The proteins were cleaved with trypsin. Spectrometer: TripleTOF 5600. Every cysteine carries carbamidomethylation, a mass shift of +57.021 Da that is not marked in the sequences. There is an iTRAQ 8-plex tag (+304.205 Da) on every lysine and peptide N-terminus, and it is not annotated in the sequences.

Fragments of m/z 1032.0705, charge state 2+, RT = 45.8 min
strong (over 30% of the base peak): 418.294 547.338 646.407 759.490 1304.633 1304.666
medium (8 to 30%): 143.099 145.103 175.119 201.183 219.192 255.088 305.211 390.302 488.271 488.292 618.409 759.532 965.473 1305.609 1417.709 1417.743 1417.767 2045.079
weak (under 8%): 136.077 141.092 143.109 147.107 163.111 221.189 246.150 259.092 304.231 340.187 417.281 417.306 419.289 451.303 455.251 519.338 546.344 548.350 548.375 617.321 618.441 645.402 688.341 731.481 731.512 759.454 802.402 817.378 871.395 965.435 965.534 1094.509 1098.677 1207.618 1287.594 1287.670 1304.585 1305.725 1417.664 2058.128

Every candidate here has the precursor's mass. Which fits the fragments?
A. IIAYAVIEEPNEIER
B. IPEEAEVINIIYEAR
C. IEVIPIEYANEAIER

Answer: C (IEVIPIEYANEAIER).

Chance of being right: 0.99
Identified fragments:
* 175.119 = y1 +R
* 488.292 = y4 +AIE
* 617.321 = y5 +E
* 802.402 = y7 +AN
* 965.473 = y8 +Y
* 1094.509 = y9 +E
* 1207.618 = y10 +I
* 1304.633 = y11 +P
* 1417.743 = y12 +I
* 418.294 = b1 +I
* 547.338 = b2 +E
* 646.407 = b3 +V
* 759.490 = b4 +I
* 1098.677 = b7 +PIE
* 390.302 = a1
* 519.338 = a2
* 618.409 = a3
* 340.187 = internal-PIE
* 136.077 = imm Y
* 305.211 = intact tag